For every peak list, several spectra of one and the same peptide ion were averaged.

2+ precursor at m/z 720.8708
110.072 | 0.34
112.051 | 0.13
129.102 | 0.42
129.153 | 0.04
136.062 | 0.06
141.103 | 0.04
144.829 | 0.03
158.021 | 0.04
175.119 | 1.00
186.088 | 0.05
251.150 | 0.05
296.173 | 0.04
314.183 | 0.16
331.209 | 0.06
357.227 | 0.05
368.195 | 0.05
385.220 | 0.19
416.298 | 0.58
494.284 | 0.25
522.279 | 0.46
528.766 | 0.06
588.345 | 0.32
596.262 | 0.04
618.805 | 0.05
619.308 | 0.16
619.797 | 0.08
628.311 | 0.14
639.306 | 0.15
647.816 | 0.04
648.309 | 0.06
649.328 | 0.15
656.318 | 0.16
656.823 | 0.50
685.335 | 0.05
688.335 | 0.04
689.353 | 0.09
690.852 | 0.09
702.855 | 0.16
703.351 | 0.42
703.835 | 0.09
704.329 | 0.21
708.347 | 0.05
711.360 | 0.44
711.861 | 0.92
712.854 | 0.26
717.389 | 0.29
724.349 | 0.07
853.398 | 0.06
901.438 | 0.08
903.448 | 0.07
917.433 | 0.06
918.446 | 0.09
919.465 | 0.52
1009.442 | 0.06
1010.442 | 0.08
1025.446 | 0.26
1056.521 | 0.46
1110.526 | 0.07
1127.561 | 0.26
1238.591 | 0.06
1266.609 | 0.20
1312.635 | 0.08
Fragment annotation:
mz,ion
110.072,H immonium
175.119,y1
186.088,internal-GQ
296.173,b3-H2O
314.183,b3
357.227,a4
368.195,b4-NH3
385.220,b4
416.298,y3
494.284,a5
522.279,b5
528.766,y8²⁺
588.345,y5
619.308,y10-H2O²⁺
619.797,y10-NH3²⁺
628.311,y10²⁺
647.816,y11-H2O²⁺
648.309,y11-NH3²⁺
656.823,y11²⁺
711.861,precursor-H2O²⁺
717.389,y6
724.349,b6
853.398,b7
919.465,y7
1025.446,b9
1056.521,y8
1110.526,y9-NH3
1127.561,y9
1238.591,y10-NH3
1266.609,b11
1312.635,y11
Best hit: KGQAHW[+15.9949]EGDIKR, 99%
Mods: oxidation on W6
Monoisotopic mass: 1439.7270 Da
Cleavages seen: 9 of 11
Protein: Peroxiredoxin OsmC (osmC, P0C0L2)
Location: 6-17
Taxon: Escherichia coli
Residues whose order the peaks leave open: G8-D9, I10-K11

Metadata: Sampled organism(s): Escherichia coli. Ion dissociation was performed by HCD.